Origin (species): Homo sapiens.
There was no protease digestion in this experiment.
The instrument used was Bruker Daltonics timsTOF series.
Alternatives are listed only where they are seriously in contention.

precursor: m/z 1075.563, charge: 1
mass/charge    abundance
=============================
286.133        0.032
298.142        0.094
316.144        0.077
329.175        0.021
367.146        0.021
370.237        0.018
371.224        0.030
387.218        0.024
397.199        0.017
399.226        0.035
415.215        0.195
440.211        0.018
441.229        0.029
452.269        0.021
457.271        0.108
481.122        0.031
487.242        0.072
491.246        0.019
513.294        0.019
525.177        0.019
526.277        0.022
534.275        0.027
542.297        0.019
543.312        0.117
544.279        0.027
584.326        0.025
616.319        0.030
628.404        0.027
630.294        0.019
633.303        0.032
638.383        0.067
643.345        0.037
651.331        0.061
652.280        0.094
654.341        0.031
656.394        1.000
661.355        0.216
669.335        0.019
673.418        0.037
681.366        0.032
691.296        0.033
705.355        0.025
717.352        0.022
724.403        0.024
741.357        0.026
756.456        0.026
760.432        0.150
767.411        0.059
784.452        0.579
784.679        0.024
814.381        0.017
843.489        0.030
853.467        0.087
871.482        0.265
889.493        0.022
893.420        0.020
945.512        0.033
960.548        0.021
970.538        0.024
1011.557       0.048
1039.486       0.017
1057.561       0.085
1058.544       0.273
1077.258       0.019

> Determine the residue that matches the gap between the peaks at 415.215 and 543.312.
Spacing 128.097 -> lysine (K), residue mass 128.095.

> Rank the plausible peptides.
DSIVKIQSW
Conf.: near certain, 99%
Competing matches: none found

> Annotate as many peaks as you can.
316.144: b3
329.175: internal IQS
370.237: internal KIQ
387.218: a4
397.199: b4-18
415.215: b4
457.271: internal KIQS
526.277: b5-17
543.312: b5
628.404: a6
638.383: b6-18
643.345: y5-18
656.394: b6
661.355: y5
756.456: a7
760.432: y6
784.452: b7
843.489: a8
853.467: b8-18
871.482: b8
960.548: y8
1057.561: precursor-18
1058.544: precursor-17

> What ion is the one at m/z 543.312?
That peak, m/z 543.312, is b5: the first 5 residues (DSIVK), charge 1+.